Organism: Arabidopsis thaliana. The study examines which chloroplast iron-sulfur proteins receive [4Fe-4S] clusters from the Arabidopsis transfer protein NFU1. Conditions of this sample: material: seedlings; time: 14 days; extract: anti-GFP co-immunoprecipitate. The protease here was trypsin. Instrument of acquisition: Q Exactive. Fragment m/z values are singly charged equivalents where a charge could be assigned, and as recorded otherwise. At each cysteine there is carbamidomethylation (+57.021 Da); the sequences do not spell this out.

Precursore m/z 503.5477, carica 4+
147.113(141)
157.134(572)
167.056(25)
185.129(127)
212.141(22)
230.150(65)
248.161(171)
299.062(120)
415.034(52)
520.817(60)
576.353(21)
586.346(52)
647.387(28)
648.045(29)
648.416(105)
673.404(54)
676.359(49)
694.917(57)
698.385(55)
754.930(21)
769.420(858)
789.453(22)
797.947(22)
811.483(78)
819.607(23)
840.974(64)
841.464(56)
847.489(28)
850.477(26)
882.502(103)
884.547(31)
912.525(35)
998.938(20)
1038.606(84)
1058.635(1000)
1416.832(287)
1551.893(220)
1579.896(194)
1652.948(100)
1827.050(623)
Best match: ALAALRLEDLRIPPAYTK
Confidence: 90%
Runners-up: none found
Mods: none; Elemental formula: C92H155N25O25; Intensity explained: 52%; Bonds covered: 7 of 17; Measured neutral mass: 2010.162 Da
Fragment matches: y1 at 147.113, y2 at 248.161, y6 at 676.359, y7 at 789.453, y9 at 1058.635, y16 at 1827.050, y17^3+ at 647.387, b2 at 185.129, b16^2+ at 882.502, y2-H2O at 230.150, y9-H2O^2+ at 520.817, a2 at 157.134